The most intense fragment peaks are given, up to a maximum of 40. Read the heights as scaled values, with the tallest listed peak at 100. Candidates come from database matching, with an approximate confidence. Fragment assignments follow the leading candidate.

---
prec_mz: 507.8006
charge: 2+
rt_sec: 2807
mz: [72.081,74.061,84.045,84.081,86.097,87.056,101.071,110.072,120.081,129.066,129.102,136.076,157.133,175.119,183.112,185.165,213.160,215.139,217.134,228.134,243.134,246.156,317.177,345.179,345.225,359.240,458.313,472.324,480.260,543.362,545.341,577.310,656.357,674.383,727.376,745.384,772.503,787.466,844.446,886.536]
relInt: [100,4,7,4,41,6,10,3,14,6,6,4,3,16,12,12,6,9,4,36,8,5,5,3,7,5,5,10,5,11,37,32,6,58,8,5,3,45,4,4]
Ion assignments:
175.119 y1
246.156 y2
345.225 y3
458.313 y4
545.341 y5
674.383 y6
787.466 y7
886.536 y8
129.066 b2
228.134 b3
101.071 a2
185.165 int VL-CO
213.160 int VL
215.139 int LE-CO
243.134 int LE
72.081 immonium V
84.045 immonium E-H2O
86.097 immonium L/I
Best hit: GAVLESLVAR (99%)
Elemental formula: C44H79N13O14; Mass error: -0.3 ppm; Share of listed intensity explained: 72%; Bonds covered: 8 of 9; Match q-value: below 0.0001; Protein: Activating signal cointegrator 1 complex subunit 3 (SMACR_00949, A0A8S8ZWT6); Neutral mass: 1013.587 Da

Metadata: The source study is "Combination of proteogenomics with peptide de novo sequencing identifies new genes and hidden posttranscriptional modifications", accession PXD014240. The sample material stems from Sordaria macrospora. Sample conditions: strain: R19027 (wild type); genotype: wild type; genome: PRJNA391581; material: mycelium; time: 7 days; medium: BMM liquid medium; method: trypsin digestion, pH 8. The sample was digested using trypsin.